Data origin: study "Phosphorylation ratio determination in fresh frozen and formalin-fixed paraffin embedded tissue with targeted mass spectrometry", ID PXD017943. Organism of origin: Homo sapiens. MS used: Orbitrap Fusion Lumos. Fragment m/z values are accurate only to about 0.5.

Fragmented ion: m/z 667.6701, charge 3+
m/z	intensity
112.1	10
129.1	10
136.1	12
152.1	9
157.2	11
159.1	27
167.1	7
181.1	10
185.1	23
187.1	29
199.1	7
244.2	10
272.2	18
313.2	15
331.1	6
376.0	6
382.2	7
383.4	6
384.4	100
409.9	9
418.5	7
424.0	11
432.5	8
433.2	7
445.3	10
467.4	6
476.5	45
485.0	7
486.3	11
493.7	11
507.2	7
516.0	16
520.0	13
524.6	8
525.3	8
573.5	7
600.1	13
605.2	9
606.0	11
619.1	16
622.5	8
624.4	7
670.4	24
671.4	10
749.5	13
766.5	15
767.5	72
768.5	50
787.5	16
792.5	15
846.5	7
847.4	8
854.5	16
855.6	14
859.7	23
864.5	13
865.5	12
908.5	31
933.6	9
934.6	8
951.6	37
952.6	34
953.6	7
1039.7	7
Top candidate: VSPSKS[+79.9663]PSLSPSPPSPLEK
Probability correct: 0.65
Alternatives: VSPSKSPS[+79.9663]LSPSPPSPLEK, 0.15; VSPS[+79.9663]KSPSLSPSPPSPLEK, 0.10
Too few site-determining ions to place the modification firmly.
Source protein: Microtubule-associated protein 1B (MAP1B, P46821)
Position in protein: 1251-1269
Taxon: Homo sapiens
Precursor neutral mass: 1999.988 Da
Annotation (first sequence): 486.3 y4, 670.4 y6, 767.5 y7, 384.4 y7++, 854.5 y8, 476.5 y9++, 520.0 y10++, 859.7 y16++, 606.0 y17+++, 187.1 b2, 382.2 b7++, 467.4 y9-H2O++, 433.2 b9-H3PO4++, 525.3 b11-H3PO4++, 159.1 a2, 749.5 b15-H2O++ or y7-H2O, 951.6 y18++ or y9, 671.4 y6 isotope